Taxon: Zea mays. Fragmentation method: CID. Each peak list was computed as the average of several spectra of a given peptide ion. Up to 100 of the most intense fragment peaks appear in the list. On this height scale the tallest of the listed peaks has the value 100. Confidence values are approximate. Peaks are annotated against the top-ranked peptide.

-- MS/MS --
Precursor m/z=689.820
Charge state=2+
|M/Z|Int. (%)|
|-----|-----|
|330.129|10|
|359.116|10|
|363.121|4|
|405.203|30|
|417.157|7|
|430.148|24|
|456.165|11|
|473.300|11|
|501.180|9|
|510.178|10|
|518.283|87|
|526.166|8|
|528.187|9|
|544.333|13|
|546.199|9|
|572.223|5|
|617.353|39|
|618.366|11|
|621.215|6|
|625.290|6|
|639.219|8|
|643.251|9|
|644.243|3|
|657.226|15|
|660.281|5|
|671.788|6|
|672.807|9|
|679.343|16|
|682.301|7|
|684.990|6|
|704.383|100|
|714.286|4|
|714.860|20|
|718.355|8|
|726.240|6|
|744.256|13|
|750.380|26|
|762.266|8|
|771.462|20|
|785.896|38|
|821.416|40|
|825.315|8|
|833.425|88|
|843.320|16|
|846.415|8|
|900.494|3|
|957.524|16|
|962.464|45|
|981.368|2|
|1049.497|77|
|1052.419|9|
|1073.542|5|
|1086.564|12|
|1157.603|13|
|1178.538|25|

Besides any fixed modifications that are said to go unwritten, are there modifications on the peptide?
No, nothing to report.

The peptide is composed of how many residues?
The peptide has 12 residues.

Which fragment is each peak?
| m/z | ion |
|---|---|
| 704.383 | y6+ |
| 833.425 | y7+ |
| 518.283 | y4+ |
| 1049.497 | y9+ |
| 962.464 | y8+ |
| 617.353 | y5+ |
| 405.203 | y3+ |
| 1178.538 | y10+ |
| 843.320 | b8-H2O+ |
| 657.226 | b6-H2O+ |
| 744.256 | b7-H2O+ |
| 618.366 | y5+ isotope |
| 330.129 | b3+ |
| 546.199 | b5+ |
| 528.187 | b5-H2O+ |
| 762.266 | b7+ |
| 417.157 | b4+ |
| 625.290 | y11++ |

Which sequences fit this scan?
EAESEESVLTER
ID confidence: 99%
Could also be: none found

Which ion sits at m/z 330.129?
For m/z 330.129, the assignment is b3+: the first 3 residues (EAE), charge 1+.

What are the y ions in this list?
y3, y4, y5, y6, y7, y8, y9, y10 and y11.